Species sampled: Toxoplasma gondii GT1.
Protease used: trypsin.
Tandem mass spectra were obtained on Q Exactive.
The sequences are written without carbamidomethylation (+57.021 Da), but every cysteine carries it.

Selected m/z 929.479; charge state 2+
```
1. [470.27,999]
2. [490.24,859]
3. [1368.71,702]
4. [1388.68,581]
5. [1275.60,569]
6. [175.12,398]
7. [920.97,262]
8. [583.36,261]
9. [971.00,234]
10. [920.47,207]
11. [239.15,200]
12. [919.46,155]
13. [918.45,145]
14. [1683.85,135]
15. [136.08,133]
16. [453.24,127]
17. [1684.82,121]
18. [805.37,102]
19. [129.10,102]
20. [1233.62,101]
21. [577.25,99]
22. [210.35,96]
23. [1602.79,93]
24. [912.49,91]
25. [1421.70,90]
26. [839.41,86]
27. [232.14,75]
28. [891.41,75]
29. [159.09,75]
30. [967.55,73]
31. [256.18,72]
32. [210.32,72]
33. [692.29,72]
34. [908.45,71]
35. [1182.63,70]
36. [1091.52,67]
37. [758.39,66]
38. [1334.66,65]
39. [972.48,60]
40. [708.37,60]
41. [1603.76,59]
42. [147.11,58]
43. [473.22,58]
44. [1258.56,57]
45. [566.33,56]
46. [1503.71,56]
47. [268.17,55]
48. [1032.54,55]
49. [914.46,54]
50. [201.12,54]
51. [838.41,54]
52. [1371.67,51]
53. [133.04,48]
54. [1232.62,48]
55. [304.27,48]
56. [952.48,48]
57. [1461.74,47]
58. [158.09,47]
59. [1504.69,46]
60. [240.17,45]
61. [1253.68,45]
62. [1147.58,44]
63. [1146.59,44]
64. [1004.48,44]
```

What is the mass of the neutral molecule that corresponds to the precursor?
Take the m/z, subtract 1.00728, multiply what remains by 2, and you get 1856.943 Da.

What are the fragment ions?
158.09 y(1)-NH3; 159.09 immonium W; 175.12 y(1); 201.12 internal SI; 239.15 b(2)-NH3; 256.18 b(2); 453.24 b(4)-NH3; 470.27 b(4); 473.22 y(3)-NH3; 490.24 y(3); 566.33 b(5)-NH3; 583.36 b(5); 891.41 y(7); 920.47 precursor-H2O^2+; 920.97 precursor-NH3^2+; 967.55 b(9); 1004.48 y(8); 1091.52 y(9); 1253.68 b(12); 1275.60 y(11); 1368.71 b(13); 1371.67 y(12)-NH3; 1388.68 y(12); 1503.71 y(13); 1602.79 y(14); 1683.85 b(15)

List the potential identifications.
VRVDLPSSISQADWER (prob. 99%)

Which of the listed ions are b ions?
b2, b4, b5, b9, b12, b13 and b15.

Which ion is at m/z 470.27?
m/z 470.27, ion b(4), the first 4 residues (VRVD), charge 1+.

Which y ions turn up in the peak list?
y1, y3, y7, y8, y9, y11, y12, y13 and y14.